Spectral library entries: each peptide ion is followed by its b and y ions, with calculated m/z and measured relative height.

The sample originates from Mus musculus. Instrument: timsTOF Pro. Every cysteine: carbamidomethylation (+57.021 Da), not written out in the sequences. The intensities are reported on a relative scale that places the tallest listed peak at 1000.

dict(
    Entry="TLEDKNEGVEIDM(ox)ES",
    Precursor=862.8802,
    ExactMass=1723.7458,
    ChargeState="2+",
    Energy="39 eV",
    mz=[344.182, 382.128, 459.209, 497.155, 587.304, 610.239, 701.346, 739.281, 830.389, 887.411, 895.371, 986.479, 1024.414],
    intensity=[769, 547, 116, 589, 463, 1000, 505, 663, 621, 242, 95, 474, 221],
    ann=["b3", "y3", "b4", "y4", "b5", "y5", "b6", "y6", "b7", "b8", "y8", "b9", "y9"]
)

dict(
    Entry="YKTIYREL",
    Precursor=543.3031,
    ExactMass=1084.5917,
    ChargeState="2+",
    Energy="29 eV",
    mz=[393.213, 417.246, 506.297, 580.309, 669.361, 693.393, 794.441, 825.462, 922.536, 954.504],
    intensity=[134, 134, 128, 260, 58, 661, 1000, 37, 43, 95],
    ann=["b3", "y3", "b4", "y4", "b5", "y5", "y6", "b6", "y7", "b7"]
)

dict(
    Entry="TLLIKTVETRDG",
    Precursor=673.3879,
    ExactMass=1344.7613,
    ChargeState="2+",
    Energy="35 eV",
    mz=[328.223, 347.167, 441.307, 448.215, 569.402, 577.258, 670.450, 676.326, 769.518, 777.374, 898.561, 905.469, 999.608, 1018.553],
    intensity=[482, 63, 141, 267, 89, 179, 147, 298, 67, 1000, 51, 791, 37, 386],
    ann=["b3", "y3", "b4", "y4", "b5", "y5", "b6", "y6", "b7", "y7", "b8", "y8", "b9", "y9"]
)

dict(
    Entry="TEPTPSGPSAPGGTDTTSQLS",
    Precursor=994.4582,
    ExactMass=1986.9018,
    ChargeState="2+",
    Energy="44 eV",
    mz=[347.193, 429.198, 670.304, 854.389, 909.416, 925.426, 966.437, 1063.490],
    intensity=[847, 521, 439, 275, 490, 1000, 510, 377],
    ann=["y3", "b4", "b7", "b9", "y9", "b10", "y10", "y11"]
)

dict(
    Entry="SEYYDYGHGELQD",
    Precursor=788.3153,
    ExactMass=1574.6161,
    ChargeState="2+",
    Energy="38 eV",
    mz=[375.187, 380.145, 543.209, 561.251, 658.235, 698.310, 755.332, 918.395, 1015.379, 1033.422, 1072.401],
    intensity=[624, 857, 766, 727, 818, 753, 649, 1000, 520, 714, 338],
    ann=["y3", "b3", "b4", "y5", "b5", "y6", "y7", "y8", "b8", "y9", "b9"]
)

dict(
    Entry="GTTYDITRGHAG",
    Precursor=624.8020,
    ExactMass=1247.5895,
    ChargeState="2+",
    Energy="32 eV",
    mz=[341.157, 497.258, 538.214, 598.306, 651.298, 711.390, 752.346, 826.417, 908.447, 965.469, 989.480, 1090.528],
    intensity=[519, 886, 709, 949, 228, 607, 797, 1000, 456, 506, 583, 772],
    ann=["y4", "y5", "b5", "y6", "b6", "y7", "b7", "y8", "b8", "b9", "y9", "y10"]
)

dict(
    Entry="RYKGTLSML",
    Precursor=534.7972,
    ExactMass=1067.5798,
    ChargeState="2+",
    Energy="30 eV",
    mz=[320.172, 350.174, 448.267, 463.258, 505.288, 606.336, 621.328, 719.420, 749.423, 806.452, 912.486, 937.492],
    intensity=[219, 182, 253, 68, 296, 216, 127, 519, 154, 1000, 179, 583],
    ann=["b2", "y3", "b3", "y4", "b4", "b5", "y6", "b6", "y7", "b7", "y8", "b8"]
)

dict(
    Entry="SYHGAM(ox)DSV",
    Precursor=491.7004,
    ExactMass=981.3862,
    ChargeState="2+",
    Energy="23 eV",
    mz=[388.162, 516.220, 663.255, 732.298, 778.282, 865.315],
    intensity=[518, 459, 694, 753, 1000, 271],
    ann=["b3", "b5", "b6", "y7", "b7", "b8"]
)

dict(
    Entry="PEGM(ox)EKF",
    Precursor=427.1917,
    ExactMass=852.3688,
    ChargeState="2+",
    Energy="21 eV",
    mz=[431.159, 560.202, 570.259, 627.281, 688.297, 756.323],
    intensity=[699, 741, 205, 1000, 560, 910],
    ann=["b4", "b5", "y4", "y5", "b6", "y6"]
)

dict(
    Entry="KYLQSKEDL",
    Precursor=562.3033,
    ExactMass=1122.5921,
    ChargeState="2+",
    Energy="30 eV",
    mz=[376.171, 405.250, 504.266, 533.308, 591.298, 620.340, 719.357, 748.435, 832.441, 877.478, 992.505, 995.504],
    intensity=[554, 848, 447, 464, 1000, 420, 428, 509, 929, 411, 196, 804],
    ann=["y3", "b3", "y4", "b4", "y5", "b5", "y6", "b6", "y7", "b7", "b8", "y8"]
)

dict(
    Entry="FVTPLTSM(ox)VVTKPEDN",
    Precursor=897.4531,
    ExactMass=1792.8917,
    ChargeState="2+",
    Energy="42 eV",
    mz=[348.192, 445.245, 474.183, 558.329, 602.278, 659.376, 703.326, 746.408, 802.394, 893.444, 901.463, 992.512, 1048.498, 1091.581],
    intensity=[176, 267, 824, 718, 412, 1000, 557, 519, 786, 511, 145, 534, 336, 458],
    ann=["b3", "b4", "y4", "b5", "y5", "b6", "y6", "b7", "y7", "b8", "y8", "b9", "y9", "b10"]
)

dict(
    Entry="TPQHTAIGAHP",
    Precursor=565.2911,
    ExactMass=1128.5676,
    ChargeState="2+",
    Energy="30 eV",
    mz=[327.166, 381.188, 464.225, 494.272, 565.273, 565.309, 636.310, 666.357, 749.394, 803.416, 806.416, 877.453, 931.474, 1014.512, 1028.527],
    intensity=[345, 298, 392, 240, 667, 795, 269, 380, 544, 708, 339, 1000, 316, 135, 392],
    ann=["b3", "y4", "b4", "y5", "b5", "y6", "b6", "y7", "b7", "y8", "b8", "b9", "y9", "b10", "y10"]
)

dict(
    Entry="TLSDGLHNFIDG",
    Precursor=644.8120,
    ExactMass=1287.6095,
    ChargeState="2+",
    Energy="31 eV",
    mz=[302.171, 304.150, 451.219, 474.219, 702.321, 724.362, 815.405, 838.405, 872.426, 985.474, 987.453, 1074.485, 1098.558],
    intensity=[729, 760, 552, 229, 667, 438, 625, 531, 906, 1000, 646, 729, 604],
    ann=["b3", "y3", "y4", "b5", "y6", "b7", "y7", "b8", "y8", "b9", "y9", "y10", "b10"]
)

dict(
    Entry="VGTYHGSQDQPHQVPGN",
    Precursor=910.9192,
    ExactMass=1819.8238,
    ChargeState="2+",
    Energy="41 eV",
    mz=[386.203, 514.262, 558.267, 615.289, 748.374, 830.379, 945.406, 991.459, 1073.465],
    intensity=[831, 974, 688, 1000, 610, 520, 442, 260, 805],
    ann=["y4", "y5", "b5", "b6", "y7", "b8", "b9", "y9", "b10"]
)